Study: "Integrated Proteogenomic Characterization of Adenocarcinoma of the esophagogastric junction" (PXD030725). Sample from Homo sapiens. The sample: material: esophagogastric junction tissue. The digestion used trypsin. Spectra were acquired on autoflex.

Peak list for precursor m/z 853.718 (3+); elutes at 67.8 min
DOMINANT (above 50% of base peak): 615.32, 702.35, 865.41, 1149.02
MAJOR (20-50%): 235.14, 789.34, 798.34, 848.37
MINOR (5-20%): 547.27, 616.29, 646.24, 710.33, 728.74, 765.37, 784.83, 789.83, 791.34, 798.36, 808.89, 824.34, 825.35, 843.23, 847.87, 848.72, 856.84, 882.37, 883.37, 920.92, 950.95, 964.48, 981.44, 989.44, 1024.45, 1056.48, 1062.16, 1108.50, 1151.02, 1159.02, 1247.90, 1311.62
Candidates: {"YVWDYTDHVWTEVYSPSQQR": "90%"}
Formula: C118H159N29O36
Calculated monoisotopic mass: 2558.1503 Da
Explained intensity: 63%
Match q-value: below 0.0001
Measured neutral mass: 2558.132 Da
Order not shown by the fragments: Y1-V2, W3-D7, H8-T11, P16-R20
Annotated peaks:
- 235.14: a2
- 547.27: y9^2+
- 615.32: y5
- 702.35: y6
- 789.34: b12-H2O^2+
- 798.34: b12^2+
- 808.89: y13^2+
- 847.87: b13^2+
- 848.37: y7-NH3
- 865.41: y7
- 964.48: y8
- 989.44: y16-H2O^2+
- 1149.02: y18^2+